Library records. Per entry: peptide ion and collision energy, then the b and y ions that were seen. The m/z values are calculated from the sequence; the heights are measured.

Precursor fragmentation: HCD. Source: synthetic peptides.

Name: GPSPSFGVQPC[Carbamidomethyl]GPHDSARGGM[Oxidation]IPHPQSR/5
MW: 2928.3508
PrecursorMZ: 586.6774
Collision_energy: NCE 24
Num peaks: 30
155.081 18 b2
175.119 1 y1
242.114 26 b3
244.135 5 y4²⁺
339.166 2 b4
361.191 1 y6²⁺
426.198 2 b5
470.574 6 y13³⁺
487.262 4 y4
508.916 1 y14³⁺
554.602 1 y15³⁺
573.267 7 b6
605.960 11 y17³⁺
612.281 5 b18³⁺
630.288 9 b7
631.288 3 b19³⁺
659.304 9 y18³⁺
691.655 100 y19³⁺
705.357 4 y13²⁺
721.374 1 y6
729.357 15 b8
734.341 4 y20³⁺
762.870 1 y14²⁺
767.364 1 y21³⁺
786.371 5 y22³⁺
835.394 2 y23³⁺
857.415 5 b9
864.405 2 y24³⁺
908.437 1 y17²⁺
1036.979 2 y19²⁺

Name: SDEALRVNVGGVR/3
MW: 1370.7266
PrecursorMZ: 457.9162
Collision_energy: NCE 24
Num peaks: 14
175.119 11 y1
203.066 21 b2
332.109 9 b3
388.230 15 y4
403.146 3 b4
428.759 7 y8²⁺
443.225 4 b8²⁺
485.301 23 y9²⁺
487.299 6 y5
520.820 43 y10²⁺
585.341 100 y11²⁺
601.342 4 y6
642.855 14 y12²⁺
885.442 3 b8

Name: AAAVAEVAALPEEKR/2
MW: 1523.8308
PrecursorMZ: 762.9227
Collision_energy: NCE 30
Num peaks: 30
143.081 13 b2
175.119 11 y1
214.119 66 b3
303.214 14 y2
313.187 41 b4
384.224 20 b5
421.740 1 y7²⁺
432.257 6 y3
457.259 2 y8²⁺
506.793 3 y9²⁺
513.267 41 b6
561.299 1 y4
571.314 4 y10²⁺
606.833 11 y11²⁺
612.335 20 b7
656.367 9 y12²⁺
658.352 78 y5
683.372 15 b8
691.886 6 y13²⁺
727.404 1 y14²⁺
754.409 14 b9
771.436 34 y6
842.473 59 y7
867.493 2 b10
913.510 100 y8
1012.579 49 y9
1141.621 44 y10
1212.658 61 y11
1311.727 5 y12
1382.764 1 y13

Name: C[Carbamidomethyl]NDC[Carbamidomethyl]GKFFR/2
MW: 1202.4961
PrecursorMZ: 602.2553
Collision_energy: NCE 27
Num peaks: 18
175.119 46 y1
275.081 48 b2
322.187 47 y2
390.108 58 b3
407.705 34 y6²⁺
465.219 23 y7²⁺
469.256 98 y3
522.240 51 y8²⁺
550.138 12 b4
597.351 14 y4
607.160 9 b5
654.372 54 y5
735.255 10 b6
814.403 89 y6
882.323 8 b7
929.430 100 y7
1029.392 13 b8
1043.473 17 y8

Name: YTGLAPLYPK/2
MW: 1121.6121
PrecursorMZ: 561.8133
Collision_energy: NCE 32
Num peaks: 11
147.113 50 y1
244.166 64 y2
265.118 50 b2
322.140 13 b3
407.229 48 y3
617.366 78 y5
688.403 41 y6
716.398 20 b7
801.487 10 y7
858.508 100 y8
959.556 38 y9

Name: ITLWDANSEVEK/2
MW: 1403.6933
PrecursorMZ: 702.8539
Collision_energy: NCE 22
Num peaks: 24
147.113 7 y1
215.139 53 b2
276.155 10 y2
328.223 16 b3
375.224 7 y3
504.266 5 y4
514.302 20 b4
539.246 15 y9²⁺
591.298 9 y5
595.788 71 y10²⁺
629.329 12 b5
646.312 19 y11²⁺
700.366 5 b6
705.341 19 y6
776.378 30 y7
814.409 2 b7
891.405 91 y8
901.441 2 b8
1030.484 2 b9
1077.485 100 y9
1129.552 2 b10
1190.569 53 y10
1258.595 3 b11
1291.616 11 y11

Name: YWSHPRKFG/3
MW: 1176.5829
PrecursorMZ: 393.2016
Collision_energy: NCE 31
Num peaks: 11
223.108 2 y2
302.682 3 y5²⁺
350.150 1 b2
351.203 2 y3
371.211 22 y6²⁺
414.727 22 y7²⁺
507.304 2 y4
507.767 14 y8²⁺
604.357 100 y5
741.415 10 y6
828.448 12 y7

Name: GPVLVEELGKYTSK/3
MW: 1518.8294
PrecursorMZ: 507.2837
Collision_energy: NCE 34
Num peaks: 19
147.113 39 y1
155.081 100 b2
234.145 17 y2
254.150 41 b3
335.193 9 y3
367.234 8 b4
398.732 5 y7²⁺
463.253 9 y8²⁺
498.256 19 y4
527.774 31 y9²⁺
577.309 64 y10²⁺
626.351 8 y5
633.851 61 y11²⁺
683.372 74 y6
683.385 74 y12²⁺
796.456 25 y7
925.499 22 y8
1054.542 36 y9
1153.610 12 y10

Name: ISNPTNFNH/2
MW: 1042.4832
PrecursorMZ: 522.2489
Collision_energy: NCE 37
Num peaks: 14
156.077 97 y1
201.123 31 b2
266.119 1 y4²⁺
270.120 72 y2
315.166 4 b3
316.643 1 y5²⁺
365.169 52 y6²⁺
417.188 41 y3
422.191 2 y7²⁺
531.231 48 y4
632.279 50 y5
729.331 100 y6
843.374 9 y7
930.406 18 y8

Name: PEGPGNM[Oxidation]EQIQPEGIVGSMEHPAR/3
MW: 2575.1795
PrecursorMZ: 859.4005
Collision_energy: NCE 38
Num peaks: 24
175.119 30 y1
227.103 52 b2
246.156 6 y2
284.124 79 b3
343.209 53 y3
438.198 11 b5
442.706 8 y8²⁺
480.268 56 y4
492.240 7 y9²⁺
552.241 20 b6
609.310 12 y5
699.277 12 b7
740.351 10 y6
827.383 22 y7
828.319 17 b8
884.404 100 y8
956.378 34 b9
983.473 77 y9
1069.462 11 b10
1096.557 8 y10
1153.578 37 y11
1197.521 12 b11
1282.621 15 y12
1379.674 71 y13

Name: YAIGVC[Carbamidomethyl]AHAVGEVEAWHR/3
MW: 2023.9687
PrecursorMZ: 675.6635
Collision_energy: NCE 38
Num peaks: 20
175.119 64 y1
235.108 83 b2
312.178 17 y2
405.213 4 b4
498.257 16 y3
569.294 44 y4
645.821 15 y11²⁺
681.339 17 y12²⁺
698.337 32 y5
761.354 12 y13²⁺
797.405 27 y6
839.399 31 y15²⁺
895.941 11 y16²⁺
926.448 16 y7
931.460 6 y17²⁺
983.469 100 y8
1082.538 79 y9
1153.575 74 y10
1290.634 30 y11
1361.671 6 y12

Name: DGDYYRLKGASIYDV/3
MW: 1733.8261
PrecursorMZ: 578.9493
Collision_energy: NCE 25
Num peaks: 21
118.086 31 y1
173.056 3 b2
233.113 43 y2
288.083 9 b3
396.177 3 y3
451.146 3 b4
534.759 1 b9²⁺
570.278 3 b10²⁺
613.794 5 b11²⁺
614.209 1 b5
642.851 2 y11²⁺
670.336 24 b12²⁺
724.383 3 y12²⁺
751.867 20 b13²⁺
770.310 3 b6
781.896 2 y13²⁺
809.381 100 b14²⁺
883.394 5 b7
1011.489 4 b8
1068.511 1 b9
1139.548 1 b10

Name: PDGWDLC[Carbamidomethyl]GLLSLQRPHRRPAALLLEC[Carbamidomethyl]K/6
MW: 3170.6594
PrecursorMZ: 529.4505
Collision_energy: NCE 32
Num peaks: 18
147.113 21 y1
213.087 17 b2
270.108 14 b3
307.143 42 y2
436.186 2 y3
456.188 9 b4
507.786 3 y9²⁺
520.965 2 y13³⁺
549.270 5 y4
571.215 100 b5
615.684 3 y15³⁺
653.379 7 y16³⁺
662.354 2 y5
682.390 18 y17³⁺
684.299 10 b6
720.085 21 y18³⁺
757.779 4 y19³⁺
776.786 9 y20³⁺

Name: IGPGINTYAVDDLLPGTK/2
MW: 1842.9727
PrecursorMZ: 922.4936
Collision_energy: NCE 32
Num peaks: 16
147.113 7 y1
171.113 4 b2
248.160 5 y2
268.166 8 b3
305.182 5 y3
325.187 17 b4
402.235 100 y4
515.319 7 y5
743.430 5 y7
837.441 13 y16²⁺
858.457 6 y8
957.525 5 y9
1028.562 15 y10
1191.626 14 y11
1292.673 8 y12
1406.716 11 y13